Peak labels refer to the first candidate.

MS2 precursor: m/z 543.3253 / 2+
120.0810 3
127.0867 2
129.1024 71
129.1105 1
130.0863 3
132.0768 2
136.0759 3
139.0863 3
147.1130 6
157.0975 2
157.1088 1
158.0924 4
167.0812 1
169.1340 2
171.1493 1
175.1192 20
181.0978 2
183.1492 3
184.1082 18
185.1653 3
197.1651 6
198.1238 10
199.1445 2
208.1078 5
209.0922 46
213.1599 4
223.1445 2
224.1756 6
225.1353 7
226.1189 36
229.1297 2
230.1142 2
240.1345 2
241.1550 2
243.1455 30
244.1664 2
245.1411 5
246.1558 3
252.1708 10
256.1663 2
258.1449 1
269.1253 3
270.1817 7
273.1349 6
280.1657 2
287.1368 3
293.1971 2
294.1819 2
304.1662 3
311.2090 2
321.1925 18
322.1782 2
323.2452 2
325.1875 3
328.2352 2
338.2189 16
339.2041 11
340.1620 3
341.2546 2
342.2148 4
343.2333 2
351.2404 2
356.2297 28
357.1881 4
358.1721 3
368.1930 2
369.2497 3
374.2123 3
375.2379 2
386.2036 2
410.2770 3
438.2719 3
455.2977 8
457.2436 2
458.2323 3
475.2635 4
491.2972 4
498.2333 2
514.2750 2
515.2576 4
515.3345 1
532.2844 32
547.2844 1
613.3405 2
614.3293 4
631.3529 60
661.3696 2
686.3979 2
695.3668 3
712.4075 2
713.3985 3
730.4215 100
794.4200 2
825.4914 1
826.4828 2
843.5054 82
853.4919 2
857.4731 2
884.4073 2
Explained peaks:
730.4215: y_7
843.5054: y_8
129.1024: int VG-CO
631.3529: y_6
226.1189: b_2-NH3
532.2844: y_5
243.1455: b_2
356.2297: b_3
175.1192: y_1
338.2189: b_3-H2O
339.2041: b_3-NH3
455.2977: b_4
225.1353: b_2-H2O
158.0924: y_1-NH3
614.3293: y_6-NH3
515.2576: y_5-NH3
213.1599: int LV
357.1881: y_3-NH3
475.2635: y_4
269.1253: int GTQ-H2O
185.1653: int LV-CO
369.2497: int LVVG
358.1721: int GTQA
713.3985: y_7-NH3
458.2323: y_4-NH3
287.1368: int GTQ
438.2719: b_4-NH3
374.2123: y_3
246.1558: y_2
229.1297: y_2-NH3
712.4075: y_7-H2O
341.2546: int KLV
826.4828: y_8-NH3
514.2750: y_5-H2O
240.1345: int VGT-H2O
328.2352: a_3
386.2036: int VGTQ
613.3405: y_6-H2O
230.1142: int TQ
199.1445: int VV
157.0975: int VG
256.1663: int VVG
825.4914: y_8-H2O
171.1493: int VV-CO
258.1449: int VGT
157.1088: y_1-H2O
Possible sequences: {"NKLVVGTQAR": 0.99}
Modifications: none
Backbone bonds with an ion: 8 of 9
Neutral mass: 1084.636 Da

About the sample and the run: Source organism: Treponema denticola ATCC 35405. Protease used: trypsin. Fragmentation was carried out by HCD, with Q Exactive as the instrument.